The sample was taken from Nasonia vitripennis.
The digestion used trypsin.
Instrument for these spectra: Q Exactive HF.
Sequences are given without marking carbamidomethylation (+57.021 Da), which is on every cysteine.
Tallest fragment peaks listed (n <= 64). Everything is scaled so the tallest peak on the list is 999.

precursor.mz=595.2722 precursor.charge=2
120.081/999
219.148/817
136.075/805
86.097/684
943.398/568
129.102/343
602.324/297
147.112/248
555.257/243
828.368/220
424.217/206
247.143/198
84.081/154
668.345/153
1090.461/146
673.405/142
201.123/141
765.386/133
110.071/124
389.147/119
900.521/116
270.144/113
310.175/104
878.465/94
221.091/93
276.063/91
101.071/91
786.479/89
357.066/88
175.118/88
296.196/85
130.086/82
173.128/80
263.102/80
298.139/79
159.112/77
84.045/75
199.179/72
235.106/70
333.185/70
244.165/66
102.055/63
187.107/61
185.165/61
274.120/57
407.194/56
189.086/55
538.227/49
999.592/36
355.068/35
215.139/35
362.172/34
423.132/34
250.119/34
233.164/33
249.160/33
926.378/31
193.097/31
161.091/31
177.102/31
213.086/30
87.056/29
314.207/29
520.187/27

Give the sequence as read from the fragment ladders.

Precursor: m/z 595.2722; charge: 2+; neutral mass: 1188.530 Da.

y ladder as read from the C-terminus, with water plus a proton (19.018) as the base:
y1 147.112: +128.094 = K
y2 310.175: +163.063 = Y
y3 424.217: +114.042 = N
y4 555.257: +131.040 = M
y5 668.345: +113.088 = L/I
y6 828.368: +160.023 = C(+57.02)
y7 943.398: +115.030 = D
y8 1090.461: +147.063 = F
Last y ion to whole peptide (MH+): 99.08 = V

Start at 1.007 (a proton) and follow the b series from the N-terminus:
b2 247.143: +246.136 = a gap that may be F + V (this step gives no order)
b3 362.172: +115.029 = D

Matched peptide: VFDCIMNYK. Calculated mass: 1188.531 Da. Note that the steps do not separate L from I.

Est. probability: 99%
Ions assigned:
| m/z | ion |
|---|---|
| 84.081 | immonium K-NH3 |
| 86.097 | immonium L/I |
| 87.056 | immonium N |
| 120.081 | immonium F |
| 129.102 | y1-H2O |
| 130.086 | y1-NH3 |
| 136.075 | immonium Y |
| 147.112 | y1 |
| 219.148 | a2 |
| 235.106 | internal FD-CO |
| 247.143 | b2 |
| 263.102 | internal FD |
| 274.120 | internal CI |
| 276.063 | internal DC |
| 310.175 | y2 |
| 362.172 | b3 |
| 389.147 | internal DCI |
| 407.194 | y3-NH3 |
| 423.132 | internal FDC |
| 424.217 | y3 |
| 520.187 | internal DCIM |
| 538.227 | y4-NH3 |
| 555.257 | y4 |
| 668.345 | y5 |
| 828.368 | y6 |
| 926.378 | y7-NH3 |
| 943.398 | y7 |
| 1090.461 | y8 |